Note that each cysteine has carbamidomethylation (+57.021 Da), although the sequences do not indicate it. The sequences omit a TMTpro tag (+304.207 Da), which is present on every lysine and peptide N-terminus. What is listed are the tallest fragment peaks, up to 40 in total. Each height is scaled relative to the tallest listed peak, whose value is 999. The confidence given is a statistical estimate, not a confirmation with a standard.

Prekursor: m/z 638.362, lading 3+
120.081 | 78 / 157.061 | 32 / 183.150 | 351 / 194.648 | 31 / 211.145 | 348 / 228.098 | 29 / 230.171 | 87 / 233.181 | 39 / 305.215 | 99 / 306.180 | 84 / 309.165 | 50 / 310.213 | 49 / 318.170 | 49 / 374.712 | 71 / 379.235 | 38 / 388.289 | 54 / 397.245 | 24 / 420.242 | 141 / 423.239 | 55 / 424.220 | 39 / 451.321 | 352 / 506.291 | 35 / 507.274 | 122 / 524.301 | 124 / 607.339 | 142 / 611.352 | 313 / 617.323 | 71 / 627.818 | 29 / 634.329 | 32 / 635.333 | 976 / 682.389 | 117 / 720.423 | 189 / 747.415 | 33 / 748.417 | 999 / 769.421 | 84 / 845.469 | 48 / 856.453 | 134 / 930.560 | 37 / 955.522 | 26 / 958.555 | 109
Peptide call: DSQLPLVSSACK
Probability correct: 0.99
Modified residues: only the fixed ones
Calculated monoisotopic mass: 1912.0585 Da
Bonds covered: 11 of 11
Observed mass: 1912.064 Da
Marked peaks: int(LP-28) = 183.150, int(LP) = 211.145, tag ion = 305.215, y2(2+) = 306.180, int(PLV) = 310.213, int(PLVS) = 397.245, b1 = 420.242, y1 = 451.321, b2 = 507.274, a3 = 607.339, y2 = 611.352, b3-18 = 617.323, b3 = 635.333, y3 = 682.389, a4 = 720.423, y11(2+) = 747.415, b4 = 748.417, y4 = 769.421, b5 = 845.469, y5 = 856.453, a6 = 930.560, y6 = 955.522, b6 = 958.555

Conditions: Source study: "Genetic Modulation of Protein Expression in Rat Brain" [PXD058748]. The specimen is from Rattus norvegicus. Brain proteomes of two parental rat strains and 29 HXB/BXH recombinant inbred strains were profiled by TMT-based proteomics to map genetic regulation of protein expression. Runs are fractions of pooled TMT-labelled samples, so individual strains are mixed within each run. Recorded for this sample: material: whole brain. The digest was prepared with trypsin. Measured on Orbitrap Fusion (HCD).